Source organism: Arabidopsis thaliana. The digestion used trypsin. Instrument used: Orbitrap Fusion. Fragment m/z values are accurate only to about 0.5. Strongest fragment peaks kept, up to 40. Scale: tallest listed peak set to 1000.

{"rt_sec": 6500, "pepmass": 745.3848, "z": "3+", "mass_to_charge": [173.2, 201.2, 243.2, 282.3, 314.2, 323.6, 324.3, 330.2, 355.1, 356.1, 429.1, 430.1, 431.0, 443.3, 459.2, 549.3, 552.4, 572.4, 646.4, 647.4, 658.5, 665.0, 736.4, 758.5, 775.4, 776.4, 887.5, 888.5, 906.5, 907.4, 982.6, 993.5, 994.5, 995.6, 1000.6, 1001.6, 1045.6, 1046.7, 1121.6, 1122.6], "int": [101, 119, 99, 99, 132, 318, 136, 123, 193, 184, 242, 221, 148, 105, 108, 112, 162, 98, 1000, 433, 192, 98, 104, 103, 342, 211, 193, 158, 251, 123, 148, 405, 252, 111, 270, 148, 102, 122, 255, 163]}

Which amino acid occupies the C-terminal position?
Residue: arginine (R).

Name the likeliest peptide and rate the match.
VSLELSEEIIQSMEPGAVFR
Conf.: 99%

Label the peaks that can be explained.
y6 = 646.4; y6 isotope = 647.4; y9 = 993.5; y7 = 775.4; y6++ = 323.6; b9 = 1000.6; y10 = 1121.6; y9 isotope = 994.5; y8 = 906.5; b4 = 429.1; y7 isotope = 776.4; b8 = 887.5; y10 isotope = 1122.6; y10-H2O++ = 552.4; b9-H2O = 982.6; b9 isotope = 1001.6; y5 = 549.3; b7 = 758.5; b3-H2O = 282.3; b12++ = 665.0

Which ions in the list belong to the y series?
y5, y6, y7, y8, y9 and y10.

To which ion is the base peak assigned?
m/z: 646.4 | Ion: y6 | Description: the last 6 residues (PGAVFR), charge 1+